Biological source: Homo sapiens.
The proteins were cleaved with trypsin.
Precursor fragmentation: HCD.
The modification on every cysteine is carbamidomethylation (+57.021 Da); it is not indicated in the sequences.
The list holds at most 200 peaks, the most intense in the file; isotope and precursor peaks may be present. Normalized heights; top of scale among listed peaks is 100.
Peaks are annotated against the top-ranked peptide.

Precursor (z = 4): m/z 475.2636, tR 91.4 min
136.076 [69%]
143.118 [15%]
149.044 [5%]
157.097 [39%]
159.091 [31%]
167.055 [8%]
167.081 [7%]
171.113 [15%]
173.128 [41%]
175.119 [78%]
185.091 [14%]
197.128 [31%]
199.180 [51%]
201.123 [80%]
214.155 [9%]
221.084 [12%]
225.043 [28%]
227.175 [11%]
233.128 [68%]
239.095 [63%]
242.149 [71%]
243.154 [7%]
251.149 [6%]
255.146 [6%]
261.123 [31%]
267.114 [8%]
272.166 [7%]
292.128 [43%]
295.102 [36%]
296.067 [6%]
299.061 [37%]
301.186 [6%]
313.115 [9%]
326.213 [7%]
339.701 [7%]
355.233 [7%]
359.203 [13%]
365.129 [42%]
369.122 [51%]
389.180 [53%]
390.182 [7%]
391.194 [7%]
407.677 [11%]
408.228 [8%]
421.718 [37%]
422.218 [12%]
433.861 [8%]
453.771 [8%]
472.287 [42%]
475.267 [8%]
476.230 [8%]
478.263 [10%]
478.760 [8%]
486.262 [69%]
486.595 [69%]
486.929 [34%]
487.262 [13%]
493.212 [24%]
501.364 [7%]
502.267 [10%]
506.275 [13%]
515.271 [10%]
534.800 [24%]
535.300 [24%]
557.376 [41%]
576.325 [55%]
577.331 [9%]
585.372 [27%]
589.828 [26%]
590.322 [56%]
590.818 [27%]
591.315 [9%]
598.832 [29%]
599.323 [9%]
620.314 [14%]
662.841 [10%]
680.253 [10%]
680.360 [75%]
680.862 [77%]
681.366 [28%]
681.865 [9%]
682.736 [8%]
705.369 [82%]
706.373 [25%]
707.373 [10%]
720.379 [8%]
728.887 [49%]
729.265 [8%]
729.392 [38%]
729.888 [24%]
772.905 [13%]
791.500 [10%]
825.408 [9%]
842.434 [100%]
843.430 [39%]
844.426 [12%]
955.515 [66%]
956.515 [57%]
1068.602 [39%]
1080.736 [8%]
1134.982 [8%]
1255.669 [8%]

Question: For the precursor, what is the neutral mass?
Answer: 1897.025 Da = 4 × (m/z − 1.00728).

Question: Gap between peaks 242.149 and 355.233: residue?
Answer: The two peaks differ by 113.084; this matches leucine or isoleucine (L/I), residue mass 113.084.

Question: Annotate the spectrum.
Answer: y1 +R at 175.119, y4 +CLK at 576.325, y5 +E at 705.369, y6 +H at 842.434, y6^2 at 421.718, y7 +L at 955.515, y7^2 at 478.263, y8 +I at 1068.602, y8^2 at 534.800, y9^2 +Q at 598.832, y10^2 +Y at 680.360, y11^2 +P at 728.887, y11^3 at 486.262, y12^3 +S at 515.271, b3 +AGL at 242.149, b4 +L at 355.233, y6-NH3 at 825.408, y9-H2O^2 at 589.828, y9-NH3^2 at 590.322, y11-NH3^2 at 720.379, a3 at 214.155, internal GL-CO at 143.118, internal SP-CO at 157.097, internal SP-H2O at 167.081, internal GL at 171.113, internal LS-CO at 173.128, internal SP at 185.091, internal LL-CO at 199.180, internal LS at 201.123, internal LL at 227.175, internal PY-CO at 233.128, internal LH at 251.149, internal PY at 261.123, internal YQ at 292.128, internal PYQ at 389.180, internal PYQI at 502.267, Y immonium at 136.076, b3 M+1 at 243.154, internal PYQ M+1 at 390.182, y6^2 M+1 at 422.218, y11^3 M+1 at 486.595, y11^3 M+2 at 486.929, y11^3 M+3 at 487.262, y8^2 M+1 at 535.300, y4 M+1 at 577.331, y10^2 M+1 at 680.862, y10^2 M+2 at 681.366, y10^2 M+3 at 681.865, y5 M+1 at 706.373, y5 M+2 at 707.373, y11^2 M+1 at 729.392, y11^2 M+2 at 729.888, y7 M+1 at 956.515

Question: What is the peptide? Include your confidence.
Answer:
* AGLLSPYQILHECLKR	99%

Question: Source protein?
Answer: Microprocessor complex subunit DGCR8 (DGCR8, Q8WYQ5), residues 615 to 630.

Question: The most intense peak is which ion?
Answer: The m/z 842.434 peak is y6, meaning the last 6 residues (HECLKR), charge 1+.

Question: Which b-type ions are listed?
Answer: b3 and b4.